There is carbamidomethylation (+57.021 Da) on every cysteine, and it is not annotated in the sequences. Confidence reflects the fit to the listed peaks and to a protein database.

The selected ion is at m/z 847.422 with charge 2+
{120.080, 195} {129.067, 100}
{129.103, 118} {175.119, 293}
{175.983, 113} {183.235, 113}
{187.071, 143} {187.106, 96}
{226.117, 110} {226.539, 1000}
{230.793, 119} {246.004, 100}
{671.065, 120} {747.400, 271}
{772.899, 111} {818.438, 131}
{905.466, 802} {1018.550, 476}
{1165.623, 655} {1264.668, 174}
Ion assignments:
| m/z | ion |
|---|---|
| 175.119 | y1 |
| 747.400 | y7 |
| 818.438 | y8 |
| 905.466 | y9 |
| 1018.550 | y10 |
| 1165.623 | y11 |
| 129.067 | b2 |
| 187.071 | int. GE |
| 187.106 | int. VS |
| 120.080 | imm F |
Interpretation: AGEGDVFLSAGVETVSR 0.50; or AGEGDVFISAGVETVSR 0.50
Observed mass: 1692.829 Da

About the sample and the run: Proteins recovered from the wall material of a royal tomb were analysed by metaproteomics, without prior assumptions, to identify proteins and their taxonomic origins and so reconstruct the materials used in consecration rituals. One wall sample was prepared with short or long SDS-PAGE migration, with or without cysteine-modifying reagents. Proteins run on SDS-PAGE (short or long migration), excised from a single band, with or without cysteine reduction/alkylation, trypsin digestion; Orbitrap Exploris 480 data-dependent acquisition. Recorded for this sample: material: tomb wall material. Enzyme: trypsin. Measured on Orbitrap Exploris 480 (HCD).